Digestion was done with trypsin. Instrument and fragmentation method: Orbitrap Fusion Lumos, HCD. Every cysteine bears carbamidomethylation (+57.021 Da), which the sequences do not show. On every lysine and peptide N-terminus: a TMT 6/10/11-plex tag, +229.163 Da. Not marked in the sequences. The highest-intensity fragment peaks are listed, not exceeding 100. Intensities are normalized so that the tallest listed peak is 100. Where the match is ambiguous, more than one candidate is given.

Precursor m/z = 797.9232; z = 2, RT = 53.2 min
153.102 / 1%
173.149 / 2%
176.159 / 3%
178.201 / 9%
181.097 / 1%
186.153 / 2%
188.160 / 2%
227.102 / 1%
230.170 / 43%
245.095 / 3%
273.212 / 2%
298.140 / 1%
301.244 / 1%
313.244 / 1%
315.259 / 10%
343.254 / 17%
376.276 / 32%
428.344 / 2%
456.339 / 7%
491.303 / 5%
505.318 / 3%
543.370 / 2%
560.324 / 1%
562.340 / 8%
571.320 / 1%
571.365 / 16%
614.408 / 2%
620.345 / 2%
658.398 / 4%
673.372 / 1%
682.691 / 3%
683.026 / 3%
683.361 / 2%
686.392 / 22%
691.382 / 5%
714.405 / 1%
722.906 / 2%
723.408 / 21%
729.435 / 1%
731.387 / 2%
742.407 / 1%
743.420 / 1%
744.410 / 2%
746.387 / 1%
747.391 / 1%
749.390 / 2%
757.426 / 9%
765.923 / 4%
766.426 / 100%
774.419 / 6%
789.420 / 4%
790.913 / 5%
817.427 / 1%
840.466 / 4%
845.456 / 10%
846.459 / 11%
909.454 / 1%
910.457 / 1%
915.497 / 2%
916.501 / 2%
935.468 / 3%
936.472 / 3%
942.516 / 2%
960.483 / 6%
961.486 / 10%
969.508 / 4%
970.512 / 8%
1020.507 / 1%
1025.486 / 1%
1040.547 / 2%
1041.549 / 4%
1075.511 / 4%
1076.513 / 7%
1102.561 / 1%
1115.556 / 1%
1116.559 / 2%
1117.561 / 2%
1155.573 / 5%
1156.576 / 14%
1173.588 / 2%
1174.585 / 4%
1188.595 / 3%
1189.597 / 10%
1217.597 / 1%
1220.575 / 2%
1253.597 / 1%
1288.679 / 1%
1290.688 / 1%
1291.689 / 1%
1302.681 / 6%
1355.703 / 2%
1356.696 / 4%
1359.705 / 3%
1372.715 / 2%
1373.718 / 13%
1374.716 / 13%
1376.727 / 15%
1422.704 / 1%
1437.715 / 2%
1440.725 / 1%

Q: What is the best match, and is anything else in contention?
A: LLDDAM[+15.9949]EADK [0.99]

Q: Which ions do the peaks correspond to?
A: {"230.170": "tag ion", "315.259": "a1+", "343.254": "b1+", "376.276": "y1+", "428.344": "a2+", "456.339": "b2+", "491.303": "y2+", "543.370": "a3+", "562.340": "y3+", "571.365": "b3+", "658.398": "a4+", "673.372": "y4-H2O+", "686.392": "b4+", "691.382": "y4+", "729.435": "a5+", "757.426": "b5+", "765.923": "prec-CH4SO++", "774.419": "y5-CH4SO+", "840.466": "b6-CH4SO+", "845.456": "y6-CH4SO+", "909.454": "y6+", "910.457": "y6+ iso1", "960.483": "y7-CH4SO+", "969.508": "b7-CH4SO+", "1040.547": "b8-CH4SO+", "1075.511": "y8-CH4SO+", "1155.573": "b9-CH4SO+", "1188.595": "y9-CH4SO+"}

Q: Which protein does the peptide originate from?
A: Glyoxalase domain-containing protein 4 (Glod4, Q9CPV4), residues 274 to 283.

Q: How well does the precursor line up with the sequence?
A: Against the calculated m/z of 797.9236, the error is -0.5 ppm.

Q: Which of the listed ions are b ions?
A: b1, b2, b3, b4 and b5.

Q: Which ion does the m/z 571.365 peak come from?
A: You are looking at b3+ at m/z 571.365, which corresponds to the first 3 residues (LLD), charge 1+.